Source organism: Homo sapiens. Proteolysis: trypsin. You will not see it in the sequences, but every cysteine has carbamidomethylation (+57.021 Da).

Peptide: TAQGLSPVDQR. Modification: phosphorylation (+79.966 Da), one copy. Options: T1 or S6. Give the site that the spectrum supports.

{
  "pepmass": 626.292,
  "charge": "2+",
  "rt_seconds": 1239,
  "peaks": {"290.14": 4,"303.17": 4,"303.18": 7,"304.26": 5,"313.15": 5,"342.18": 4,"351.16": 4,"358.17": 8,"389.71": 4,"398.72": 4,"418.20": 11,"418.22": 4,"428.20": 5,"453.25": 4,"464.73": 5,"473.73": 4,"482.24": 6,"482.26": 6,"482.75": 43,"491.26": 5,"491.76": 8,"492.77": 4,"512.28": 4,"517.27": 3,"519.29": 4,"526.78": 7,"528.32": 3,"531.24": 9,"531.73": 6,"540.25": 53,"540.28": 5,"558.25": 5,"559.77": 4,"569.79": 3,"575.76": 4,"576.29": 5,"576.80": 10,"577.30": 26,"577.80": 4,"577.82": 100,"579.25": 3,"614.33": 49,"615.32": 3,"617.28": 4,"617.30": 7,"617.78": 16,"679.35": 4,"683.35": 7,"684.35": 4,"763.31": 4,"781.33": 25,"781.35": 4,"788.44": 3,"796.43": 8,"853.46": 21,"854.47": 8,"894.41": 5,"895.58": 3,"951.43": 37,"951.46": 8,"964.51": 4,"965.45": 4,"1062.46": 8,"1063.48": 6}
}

When tested against y9(2+) at 540.25, y6 at 781.33 and y8 at 951.43, the placement at S6 holds and the placement at T1 does not. S6 is the modified position, so the peptide reads TAQGLS(+79.97)PVDQR.

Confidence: 0.99
Assignments: 303.18 [y2], 342.18 [y6-H3PO4(2+)], 358.17 [b4], 398.72 [y7-H3PO4(2+)], 418.20 [y3], 453.25 [b5-H2O], 491.26 [y9-H3PO4(2+)], 517.27 [y4], 526.78 [y10-H3PO4(2+)], 531.24 [y9-H2O(2+)], 531.73 [y9-NH3(2+)], 540.25 [y9(2+)], 540.28 [b6-H3PO4], 575.76 [y10(2+)], 577.30 [precursor-H3PO4(2+)], 614.33 [y5], 617.28 [precursor-H2O(2+)], 617.78 [precursor-NH3(2+)], 683.35 [y6-H3PO4], 763.31 [y6-H2O], 781.33 [y6], 796.43 [y7-H3PO4], 853.46 [y8-H3PO4], 894.41 [y7], 951.43 [y8], 1062.46 [y9-NH3]